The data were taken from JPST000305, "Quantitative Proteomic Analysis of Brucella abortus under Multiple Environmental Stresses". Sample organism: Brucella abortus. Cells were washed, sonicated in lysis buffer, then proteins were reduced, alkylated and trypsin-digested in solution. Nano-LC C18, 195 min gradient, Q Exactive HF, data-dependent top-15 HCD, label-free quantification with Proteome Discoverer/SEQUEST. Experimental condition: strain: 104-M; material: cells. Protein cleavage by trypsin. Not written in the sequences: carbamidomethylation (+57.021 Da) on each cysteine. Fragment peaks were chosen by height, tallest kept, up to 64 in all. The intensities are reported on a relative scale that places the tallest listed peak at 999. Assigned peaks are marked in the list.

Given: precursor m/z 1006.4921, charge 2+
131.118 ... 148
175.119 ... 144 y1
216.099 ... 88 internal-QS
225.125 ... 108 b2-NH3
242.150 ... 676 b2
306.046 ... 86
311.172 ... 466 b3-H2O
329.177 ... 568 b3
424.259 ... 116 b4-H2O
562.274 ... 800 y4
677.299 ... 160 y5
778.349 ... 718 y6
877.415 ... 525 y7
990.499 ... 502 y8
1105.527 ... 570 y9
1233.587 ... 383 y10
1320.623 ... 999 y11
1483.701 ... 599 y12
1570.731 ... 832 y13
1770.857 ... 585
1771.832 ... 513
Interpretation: IQSLSYSQDLVTDSNWR (confident)
Formula: C87H134N24O31; Matched intensity: 86%; Bond coverage: 13 of 16; Protein match: histidine kinase (BruAb1_1642, Q57BM2); Taxon: Brucella abortus; Precursor neutral mass: 2010.970 Da; Stretches of unproven order: I1-Q2, S14-W16